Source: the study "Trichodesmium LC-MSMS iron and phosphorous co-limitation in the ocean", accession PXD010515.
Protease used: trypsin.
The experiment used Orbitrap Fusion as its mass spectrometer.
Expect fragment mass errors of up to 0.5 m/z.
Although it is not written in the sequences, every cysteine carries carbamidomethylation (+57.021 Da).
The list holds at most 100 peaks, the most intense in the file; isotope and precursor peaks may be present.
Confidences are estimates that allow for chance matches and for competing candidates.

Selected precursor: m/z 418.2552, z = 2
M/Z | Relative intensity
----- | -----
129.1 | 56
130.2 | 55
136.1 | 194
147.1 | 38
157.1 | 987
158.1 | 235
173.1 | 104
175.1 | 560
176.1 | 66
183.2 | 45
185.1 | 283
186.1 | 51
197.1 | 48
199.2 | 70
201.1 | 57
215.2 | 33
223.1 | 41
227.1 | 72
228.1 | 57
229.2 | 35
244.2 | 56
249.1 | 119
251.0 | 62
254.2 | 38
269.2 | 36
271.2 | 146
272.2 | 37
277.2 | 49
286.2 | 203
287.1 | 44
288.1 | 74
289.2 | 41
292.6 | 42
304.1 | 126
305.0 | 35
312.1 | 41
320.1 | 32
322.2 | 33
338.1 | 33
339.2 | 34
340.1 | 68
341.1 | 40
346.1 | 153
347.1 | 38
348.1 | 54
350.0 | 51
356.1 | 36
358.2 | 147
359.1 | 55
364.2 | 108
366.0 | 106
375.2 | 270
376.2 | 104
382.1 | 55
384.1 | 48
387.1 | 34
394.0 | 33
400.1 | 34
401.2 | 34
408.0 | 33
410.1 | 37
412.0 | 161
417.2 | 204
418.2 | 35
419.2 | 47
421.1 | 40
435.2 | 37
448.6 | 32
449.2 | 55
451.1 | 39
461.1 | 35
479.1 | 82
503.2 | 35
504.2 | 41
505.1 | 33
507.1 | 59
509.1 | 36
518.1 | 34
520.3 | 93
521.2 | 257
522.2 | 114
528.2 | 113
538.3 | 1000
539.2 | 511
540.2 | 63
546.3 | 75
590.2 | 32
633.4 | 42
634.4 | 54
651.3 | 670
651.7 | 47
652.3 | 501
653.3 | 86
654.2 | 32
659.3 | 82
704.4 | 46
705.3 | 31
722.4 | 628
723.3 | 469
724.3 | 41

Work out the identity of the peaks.
  175.1 y1 +R
  288.1 y2 +L
  375.2 y3 +S
  538.3 y4 +Y
  651.3 y5 +I
  722.4 y6 +A
  185.1 b2 +LA
  271.2 y2-NH3
  358.2 y3-NH3
  521.2 y4-NH3
  634.4 y5-NH3
  704.4 y6-H2O
  157.1 a2
  520.3 y4-H2O or a5
  136.1 imm(Y)
  522.2 y4-NH3 isotope

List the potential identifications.
LAIYSLR
Probability: 0.99

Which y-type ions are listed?
y1, y2, y3, y4, y5 and y6.

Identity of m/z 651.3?
Assignment for m/z 651.3: y5, i.e. the last 5 residues (IYSLR), charge 1+.

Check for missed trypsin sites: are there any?
None.

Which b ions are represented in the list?
b2.